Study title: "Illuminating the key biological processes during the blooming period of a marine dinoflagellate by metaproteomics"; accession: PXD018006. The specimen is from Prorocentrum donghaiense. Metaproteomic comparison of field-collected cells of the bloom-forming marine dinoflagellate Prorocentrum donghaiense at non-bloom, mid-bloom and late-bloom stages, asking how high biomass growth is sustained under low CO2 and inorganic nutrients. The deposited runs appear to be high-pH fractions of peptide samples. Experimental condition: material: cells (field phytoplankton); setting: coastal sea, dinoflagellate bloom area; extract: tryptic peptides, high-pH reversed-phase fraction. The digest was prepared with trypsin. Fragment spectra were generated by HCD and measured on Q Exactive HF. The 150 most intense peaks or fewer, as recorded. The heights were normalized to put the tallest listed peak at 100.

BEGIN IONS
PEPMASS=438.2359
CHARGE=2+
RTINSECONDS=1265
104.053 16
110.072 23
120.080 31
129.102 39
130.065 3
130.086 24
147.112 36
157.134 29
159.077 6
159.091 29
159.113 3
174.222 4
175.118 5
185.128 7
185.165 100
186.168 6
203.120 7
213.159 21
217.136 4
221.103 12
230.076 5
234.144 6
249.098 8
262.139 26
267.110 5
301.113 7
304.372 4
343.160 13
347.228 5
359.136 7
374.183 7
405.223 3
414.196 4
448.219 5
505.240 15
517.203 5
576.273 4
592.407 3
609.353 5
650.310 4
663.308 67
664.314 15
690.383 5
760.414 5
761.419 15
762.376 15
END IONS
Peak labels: {"129.10": "y1-H2O", "130.09": "y1-NH3", "147.11": "y1", "159.08": "internal-SA", "159.09": "immonium W", "185.17": "a2", "186.17": "a2 isotope", "213.16": "b2", "262.14": "y2", "359.14": "internal-GWD", "448.22": "y3", "505.24": "y4", "576.27": "y5", "663.31": "y6", "664.31": "y6 isotope", "762.38": "y7"}
Ranked matches:
1) IVSAGWDK, 0.99
PTMs: none | Formula: C40H62N10O12 | Theoretical neutral mass: 874.4549 Da | Precursor mass error: +2.7 ppm | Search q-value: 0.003 | Precursor neutral mass: 874.457 Da